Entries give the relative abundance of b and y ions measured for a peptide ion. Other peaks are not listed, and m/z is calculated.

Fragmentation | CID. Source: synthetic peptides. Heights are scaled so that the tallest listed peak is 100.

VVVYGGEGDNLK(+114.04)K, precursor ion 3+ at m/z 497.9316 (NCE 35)
1. 199.144 ... 8 <b2>
2. 298.213 ... 2 <b3>
3. 516.259 ... 5 <y9++>
4. 597.791 ... 10 <y10++>
5. 647.325 ... 100 <y11++>
6. 696.859 ... 3 <y12++>

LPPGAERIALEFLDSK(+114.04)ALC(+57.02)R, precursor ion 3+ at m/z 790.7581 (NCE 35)
1. 260.139 ... 1 <y4++>
2. 308.197 ... 1 <b3>
3. 335.150 ... 14 <y2>
4. 361.203 ... 1 <b7++>
5. 365.218 ... 2 <b4>
6. 381.208 ... 3 <y5++>
7. 417.745 ... 1 <b8++>
8. 424.724 ... 9 <y6++>
9. 436.255 ... 2 <b5>
10. 448.234 ... 11 <y3>
11. 453.264 ... 4 <b9++>
12. 482.237 ... 5 <y7++>
13. 509.806 ... 4 <b10++>
14. 519.271 ... 24 <y4>
15. 538.779 ... 9 <y8++>
16. 565.298 ... 3 <b6>
17. 574.327 ... 14 <b11++>
18. 612.314 ... 9 <y9++>
19. 647.861 ... 22 <b12++>
20. 704.403 ... 22 <b13++>
21. 721.399 ... 21 <b7>
22. 733.377 ... 18 <y11++>
23. 761.409 ... 12 <y5>
24. 768.896 ... 22 <y12++>
25. 805.433 ... 4 <b15++>
26. 825.438 ... 4 <y13++>
27. 834.483 ... 6 <b8>
28. 848.441 ... 27 <y6>
29. 903.488 ... 10 <y14++>
30. 905.520 ... 12 <b9>
31. 926.502 ... 19 <b16++>
32. 962.020 ... 15 <b17++>
33. 963.468 ... 38 <y7>
34. 968.009 ... 4 <y15++>
35. 1003.528 ... 6 <y16++>
36. 1018.604 ... 32 <b10>
37. 1032.039 ... 5 <y17++>
38. 1076.552 ... 15 <y8>
39. 1080.565 ... 100 <y18++>
40. 1098.578 ... 22 <b19++>
41. 1129.092 ... 12 <y19++>
42. 1147.647 ... 10 <b11>
43. 1223.620 ... 11 <y9>
44. 1294.715 ... 4 <b12>
45. 1352.663 ... 2 <y10>
46. 1407.799 ... 4 <b13>
47. 1522.826 ... 4 <b14>

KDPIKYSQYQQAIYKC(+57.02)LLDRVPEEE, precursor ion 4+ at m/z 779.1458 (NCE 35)
1. 244.129 ... 4 <b2>
2. 277.103 ... 1 <y2>
3. 291.684 ... 1 <b5++>
4. 437.201 ... 1 <y7++>
5. 454.266 ... 6 <b4>
6. 484.249 ... 1 <b12+++>
7. 503.198 ... 35 <y4>
8. 562.293 ... 3 <b9++>
9. 582.361 ... 4 <b5>
10. 602.267 ... 6 <y5>
11. 621.649 ... 1 <y15+++>
12. 626.322 ... 6 <b10++>
13. 630.300 ... 4 <y10++>
14. 672.340 ... 6 <b16+++>
15. 690.351 ... 7 <b11++>
16. 694.348 ... 4 <y11++>
17. 710.035 ... 12 <b17+++>
18. 718.689 ... 3 <y17+++>
19. 725.870 ... 12 <b12++>
20. 745.424 ... 6 <b6>
21. 747.729 ... 4 <b18+++>
22. 758.368 ... 16 <y6>
23. 761.376 ... 6 <y18+++>
24. 782.412 ... 1 <b13++>
25. 790.386 ... 4 <y19+++>
26. 832.456 ... 6 <b7>
27. 838.105 ... 12 <b20+++>
28. 863.944 ... 13 <b14++>
29. 867.940 ... 19 <y14++>
30. 871.128 ... 49 <b21+++>
31. 873.395 ... 19 <y7>
32. 887.439 ... 14 <y21+++>
33. 903.479 ... 13 <b22+++>
34. 925.134 ... 4 <y22+++>
35. 927.991 ... 4 <b15++>
36. 931.969 ... 17 <y15++>
37. 946.493 ... 39 <b23+++>
38. 957.485 ... 81 <y23+++>
39. 960.515 ... 4 <b8>
40. 986.479 ... 12 <y8>
41. 995.999 ... 100 <y16++>
42. 1064.548 ... 3 <b17++>
43. 1077.530 ... 9 <y17++>
44. 1099.563 ... 4 <y9>
45. 1123.578 ... 1 <b9>
46. 1141.560 ... 3 <y18++>
47. 1178.604 ... 3 <b19++>
48. 1185.076 ... 12 <y19++>
49. 1259.594 ... 4 <y10>
50. 1266.607 ... 7 <y20++>

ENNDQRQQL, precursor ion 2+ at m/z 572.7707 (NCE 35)
1. 244.093 ... 14 <b2>
2. 260.160 ... 19 <y2>
3. 336.693 ... 1 <y5++>
4. 358.136 ... 3 <b3>
5. 379.165 ... 4 <b6++>
6. 388.219 ... 12 <y3>
7. 443.194 ... 54 <b7++>
8. 451.228 ... 14 <y7++>
9. 473.163 ... 23 <b4>
10. 507.223 ... 100 <b8++>
11. 508.249 ... 23 <y8++>
12. 544.320 ... 71 <y4>
13. 601.221 ... 1 <b5>
14. 672.379 ... 32 <y5>
15. 757.322 ... 13 <b6>
16. 787.406 ... 28 <y6>
17. 885.381 ... 22 <b7>
18. 901.449 ... 21 <y7>
19. 1013.440 ... 1 <b8>